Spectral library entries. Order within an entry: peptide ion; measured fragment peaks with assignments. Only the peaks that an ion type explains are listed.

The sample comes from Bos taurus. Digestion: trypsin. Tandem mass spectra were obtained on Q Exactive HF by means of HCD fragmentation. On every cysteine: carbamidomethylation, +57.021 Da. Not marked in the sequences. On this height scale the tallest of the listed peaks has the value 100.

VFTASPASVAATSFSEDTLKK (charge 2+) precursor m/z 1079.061
129.101	10	y(1)-H2O
219.150	16	a(2)
247.145	22	b(2)
256.129	11	int ASP
330.181	13	b(3)-H2O
348.193	14	b(3)
401.218	15	b(4)-H2O
488.249	17	b(5)-H2O
820.439	11	y(7)
826.429	23	y(16)++
869.944	12	y(17)++
1054.540	17	y(9)
1070.545	25	precursor-NH3++
1155.588	27	y(10)
1226.627	31	y(11)
1297.659	63	y(12)
1483.758	24	y(14)
1554.800	10	y(15)
1651.858	100	y(16)
1738.883	22	y(17)
Certainty: very high, 99%

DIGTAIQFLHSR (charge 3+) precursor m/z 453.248
110.072	16	imm(H)
120.081	15	imm(F)
141.065	3	int GT-H2O
158.093	3	y(1)-NH3
159.076	4	int GT
175.120	16	y(1)
201.124	100	a(2)
229.121	10	b(2)
242.152	5	int IQ
261.159	5	int FL
262.151	5	y(2)
313.188	4	int AIQ
382.185	3	y(3)-NH3
385.209	5	y(6)-H2O++
399.209	11	y(3)
450.756	4	y(7)++
512.291	12	y(4)
659.360	28	y(5)
770.407	7	y(6)-NH3
787.423	35	y(6)
900.497	9	y(7)
971.538	5	y(8)
Certainty: very high, 99%